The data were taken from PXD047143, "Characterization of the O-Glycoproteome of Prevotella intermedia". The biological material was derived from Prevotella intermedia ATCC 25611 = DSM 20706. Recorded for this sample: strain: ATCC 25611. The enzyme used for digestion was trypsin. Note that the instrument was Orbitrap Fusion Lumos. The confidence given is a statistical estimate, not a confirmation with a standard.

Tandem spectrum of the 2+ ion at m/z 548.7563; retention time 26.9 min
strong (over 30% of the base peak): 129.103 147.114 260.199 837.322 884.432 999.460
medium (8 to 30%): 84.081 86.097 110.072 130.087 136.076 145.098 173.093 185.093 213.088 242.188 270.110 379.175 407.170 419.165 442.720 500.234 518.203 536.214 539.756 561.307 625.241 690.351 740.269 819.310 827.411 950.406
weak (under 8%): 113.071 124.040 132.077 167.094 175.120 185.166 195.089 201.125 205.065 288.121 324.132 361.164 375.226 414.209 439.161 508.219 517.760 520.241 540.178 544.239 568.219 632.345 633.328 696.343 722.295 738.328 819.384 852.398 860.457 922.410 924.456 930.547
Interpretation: PDGHEWDLK
Estimated confidence: 0.99
PTMs: none
Monoisotopic mass: 1095.4985 Da
Precursor error: -0.4 ppm
Backbone bonds with an ion: 8 of 8
Neutral mass: 1095.498 Da
Cleavage: one end was not made by the enzyme
Peaks accounted for: y1 = 147.114, y2 = 260.199, y3 = 375.226, y4 = 561.307, y5 = 690.351, y6 = 827.411, y6(2+) = 414.209, y7 = 884.432, y7(2+) = 442.720, y8 = 999.460, y8(2+) = 500.234, b2 = 213.088, b3 = 270.110, b4 = 407.170, b5 = 536.214, b6 = 722.295, b7 = 837.322, b7(2+) = 419.165, b8 = 950.406, y1-H2O = 129.103, y1-NH3 = 130.087, y2-H2O = 242.188, b5-H2O = 518.203, b7-H2O = 819.310, a2 = 185.093, a4 = 379.175, a5 = 508.219, a8 = 922.410, precursor-H2O(2+) = 539.756, internal GH-CO = 167.094, internal GH = 195.089, internal GHE = 324.132, internal DGHE = 439.161, internal HEWD = 568.219, K-NH3 immonium = 84.081, L/I immonium = 86.097, H immonium = 110.072